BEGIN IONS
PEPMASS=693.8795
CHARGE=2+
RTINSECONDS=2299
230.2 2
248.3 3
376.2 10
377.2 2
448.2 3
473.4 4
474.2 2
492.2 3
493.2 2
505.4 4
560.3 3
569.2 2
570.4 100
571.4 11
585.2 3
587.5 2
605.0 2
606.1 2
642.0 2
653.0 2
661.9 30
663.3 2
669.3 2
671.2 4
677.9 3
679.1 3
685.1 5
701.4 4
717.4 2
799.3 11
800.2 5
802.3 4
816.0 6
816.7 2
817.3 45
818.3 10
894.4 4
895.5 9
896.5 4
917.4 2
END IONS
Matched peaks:
376.2 → y1
473.4 → y2
570.4 → y3
701.4 → y4
585.2 → b5
817.3 → b7
669.3 → b6-NH3
799.3 → b7-H2O
377.2 → y1 M+1
571.4 → y3 M+1
800.2 → b7-H2O M+1
818.3 → b7 M+1
Putative IDs:
- IVEQDTMPPK(+229.16): secure, 99%
Mass error: +1.2 ppm
Matched intensity: 64%
Bond coverage: 5 of 9
Precursor neutral mass: 1385.744 Da
Residues the ladder does not order: I1-D5

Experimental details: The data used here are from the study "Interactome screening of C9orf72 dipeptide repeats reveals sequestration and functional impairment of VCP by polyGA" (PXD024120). Material from Homo sapiens was analysed. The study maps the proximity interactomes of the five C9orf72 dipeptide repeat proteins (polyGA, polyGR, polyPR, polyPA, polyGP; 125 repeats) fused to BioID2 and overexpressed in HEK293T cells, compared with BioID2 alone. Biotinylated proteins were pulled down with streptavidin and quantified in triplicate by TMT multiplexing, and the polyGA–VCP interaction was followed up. The sample: strain: HEK293T; material: cells; extract: streptavidin pull-down of biotinylated proteins; mixed conditions: BioID2 alone, BioID2-polyGP, -polyGA, -polyPA, -polyGR, -polyPR, pools. Digested with trypsin. Acquisition: CID on Orbitrap Fusion Lumos. The fragment scans are low resolution (about ±0.5 m/z).